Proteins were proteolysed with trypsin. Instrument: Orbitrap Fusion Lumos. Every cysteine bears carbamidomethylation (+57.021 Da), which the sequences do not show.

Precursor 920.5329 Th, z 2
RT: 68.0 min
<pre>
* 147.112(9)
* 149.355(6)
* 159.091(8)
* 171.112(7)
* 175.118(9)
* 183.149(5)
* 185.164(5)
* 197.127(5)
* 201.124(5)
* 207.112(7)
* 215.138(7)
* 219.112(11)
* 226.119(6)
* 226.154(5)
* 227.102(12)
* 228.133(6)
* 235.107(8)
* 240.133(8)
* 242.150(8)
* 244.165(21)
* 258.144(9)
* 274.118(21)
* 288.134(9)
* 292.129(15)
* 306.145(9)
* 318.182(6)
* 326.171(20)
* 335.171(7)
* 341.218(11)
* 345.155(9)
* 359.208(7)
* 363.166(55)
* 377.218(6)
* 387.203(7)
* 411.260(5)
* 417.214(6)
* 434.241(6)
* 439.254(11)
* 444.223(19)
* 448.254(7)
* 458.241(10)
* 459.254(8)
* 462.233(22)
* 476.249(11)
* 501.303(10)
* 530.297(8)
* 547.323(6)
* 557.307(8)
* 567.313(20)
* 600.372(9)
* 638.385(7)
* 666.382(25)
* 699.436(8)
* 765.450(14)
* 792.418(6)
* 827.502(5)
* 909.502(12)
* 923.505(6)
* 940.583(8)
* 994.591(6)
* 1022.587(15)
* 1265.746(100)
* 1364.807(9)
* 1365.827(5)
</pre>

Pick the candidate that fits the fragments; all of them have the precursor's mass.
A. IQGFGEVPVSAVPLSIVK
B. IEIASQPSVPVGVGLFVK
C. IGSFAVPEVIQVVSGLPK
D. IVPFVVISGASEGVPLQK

Candidate C. Matched ions (b and y): 2 for A, 1 for B, 12 for C and 1 for D.

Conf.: 0.99
Marked peaks:
y1 147.112
y2 244.165
y5 501.303
y6 600.372
y7 699.436
y8 827.502
y9 940.583
y12 1265.746
y13 1364.807
b2 171.112
b3 258.144
b5 476.249
y2-H2O 226.154
b3-H2O 240.133
b4-H2O 387.203
b5-H2O 458.241
b6-H2O 557.307
a5 448.254
internal-GSF-H2O 274.118
internal-SFA-H2O 288.134
internal-GSF 292.129
internal-SFA 306.145
internal-FAV 318.182
internal-VPE 326.171
internal-VIQ 341.218
internal-GSFA 363.166
internal-PEVI 439.254
internal-PEVIQ 567.313
internal-PEVIQV 666.382